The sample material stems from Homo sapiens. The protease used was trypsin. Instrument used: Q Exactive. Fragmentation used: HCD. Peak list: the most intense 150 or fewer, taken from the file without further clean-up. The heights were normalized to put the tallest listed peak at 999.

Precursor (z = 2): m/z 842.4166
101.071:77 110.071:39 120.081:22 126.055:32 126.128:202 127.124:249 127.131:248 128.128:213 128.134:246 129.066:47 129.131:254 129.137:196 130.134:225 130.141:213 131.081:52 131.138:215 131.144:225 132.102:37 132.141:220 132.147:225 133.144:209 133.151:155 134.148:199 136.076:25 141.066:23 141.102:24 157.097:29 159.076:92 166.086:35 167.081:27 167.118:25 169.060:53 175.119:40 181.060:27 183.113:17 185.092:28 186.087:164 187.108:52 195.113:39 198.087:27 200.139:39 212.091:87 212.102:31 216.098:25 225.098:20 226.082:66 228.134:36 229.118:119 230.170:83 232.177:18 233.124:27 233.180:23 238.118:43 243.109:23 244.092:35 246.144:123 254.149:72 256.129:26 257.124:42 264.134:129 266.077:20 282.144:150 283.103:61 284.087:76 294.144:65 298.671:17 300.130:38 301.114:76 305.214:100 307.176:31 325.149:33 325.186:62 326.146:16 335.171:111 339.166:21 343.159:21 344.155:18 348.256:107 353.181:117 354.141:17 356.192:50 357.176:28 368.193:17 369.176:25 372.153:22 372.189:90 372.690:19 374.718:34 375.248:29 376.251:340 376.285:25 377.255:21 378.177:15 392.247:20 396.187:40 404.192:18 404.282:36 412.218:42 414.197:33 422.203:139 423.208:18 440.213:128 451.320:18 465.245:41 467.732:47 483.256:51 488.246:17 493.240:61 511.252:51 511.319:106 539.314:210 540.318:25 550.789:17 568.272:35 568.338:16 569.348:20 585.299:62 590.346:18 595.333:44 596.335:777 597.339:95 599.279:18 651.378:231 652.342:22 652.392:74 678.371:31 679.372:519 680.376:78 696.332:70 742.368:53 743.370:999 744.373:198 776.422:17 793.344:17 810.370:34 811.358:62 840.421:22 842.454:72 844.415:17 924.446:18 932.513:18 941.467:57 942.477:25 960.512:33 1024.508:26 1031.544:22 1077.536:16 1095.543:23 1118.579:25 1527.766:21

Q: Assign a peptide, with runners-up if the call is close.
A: [+304.2071]-AYGM[+15.9949]PPSASAGQNL
Reliability: very high, 98%

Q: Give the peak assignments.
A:
- y2, 246.144
- y9, 844.415
- y10, 941.467
- b1, 376.251
- b2, 539.314
- b3, 596.335
- b4, 743.370
- b5, 840.421
- b7, 1024.508
- b8, 1095.543
- y2-H2O, 228.134
- y2-NH3, 229.118
- y3-H2O, 356.192
- y3-NH3, 357.176
- y4-NH3, 414.197
- y10-NH3, 924.446
- b4-CH4SO, 679.372
- b5-CH4SO, 776.422
- b7-CH4SO, 960.512
- b8-CH4SO, 1031.544
- b8-H2O, 1077.536
- b9-CH4SO, 1118.579
- a1, 348.256
- a2, 511.319
- a3, 568.338
- int(SAG-H2O), 198.087
- int(SAG), 216.098
- int(PSA-H2O), 238.118
- int(PSA), 256.129
- int(AGQ), 257.124
- int(PPS-H2O), 264.134
- int(PPS), 282.144
- int(GQN), 300.130
- int(PSAS), 343.159
- int(SAGQ), 344.155
- int(PPSA), 353.181
- int(PPSAS), 440.213
- int(PPSASA), 511.252
- Q immonium, 101.071
- Y immonium, 136.076
- tag ion, 305.214
- reporter, 126.128
- reporter, 127.124
- reporter, 127.131
- reporter, 128.128
- reporter, 128.134
- reporter, 129.131
- reporter, 129.137
- reporter, 130.134
- reporter, 130.141
- reporter, 131.138
- reporter, 131.144
- reporter, 132.141
- reporter, 132.147
- reporter, 133.144
- reporter, 133.151
- reporter, 134.148
- b1 M+1, 377.255
- b2 M+1, 540.318
- b3 M+1, 597.339
- b4-CH4SO M+1, 680.376
- b4 M+1, 744.373
- y10 M+1, 942.477

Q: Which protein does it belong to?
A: Adenosine deaminase (ADA, P00813), residues 350 to 363.

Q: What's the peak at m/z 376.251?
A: For m/z 376.251, the assignment is b1: the first residue (A), charge 1+.